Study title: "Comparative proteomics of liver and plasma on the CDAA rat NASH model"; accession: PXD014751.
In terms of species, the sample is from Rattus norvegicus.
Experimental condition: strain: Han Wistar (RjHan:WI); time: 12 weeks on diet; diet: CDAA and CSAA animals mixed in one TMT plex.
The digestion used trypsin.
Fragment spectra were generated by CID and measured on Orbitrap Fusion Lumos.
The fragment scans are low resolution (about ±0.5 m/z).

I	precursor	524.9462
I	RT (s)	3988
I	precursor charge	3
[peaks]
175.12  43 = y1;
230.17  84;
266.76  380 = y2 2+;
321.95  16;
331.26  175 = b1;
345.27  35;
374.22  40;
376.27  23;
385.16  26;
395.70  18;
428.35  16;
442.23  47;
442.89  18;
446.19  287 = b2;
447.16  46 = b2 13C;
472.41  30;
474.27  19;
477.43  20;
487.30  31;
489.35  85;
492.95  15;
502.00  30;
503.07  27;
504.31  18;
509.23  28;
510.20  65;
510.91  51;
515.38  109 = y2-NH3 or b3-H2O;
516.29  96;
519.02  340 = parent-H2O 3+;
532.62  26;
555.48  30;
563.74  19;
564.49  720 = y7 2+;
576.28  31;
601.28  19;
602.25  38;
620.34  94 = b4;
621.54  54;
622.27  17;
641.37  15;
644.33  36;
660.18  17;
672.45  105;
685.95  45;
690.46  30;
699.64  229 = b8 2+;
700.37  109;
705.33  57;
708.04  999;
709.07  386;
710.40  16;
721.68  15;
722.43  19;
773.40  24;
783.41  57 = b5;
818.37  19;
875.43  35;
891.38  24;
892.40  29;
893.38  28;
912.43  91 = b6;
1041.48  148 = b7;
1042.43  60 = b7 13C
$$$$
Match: [+229.1629]-TDSSYEEK[+229.1629]R - 0.99
Calculated monoisotopic mass: 1571.8197 Da; Intensity explained: 47%; Bond coverage: 7 of 8; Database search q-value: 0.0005; Observed mass: 1571.817 Da; Residues whose order the peaks leave open: none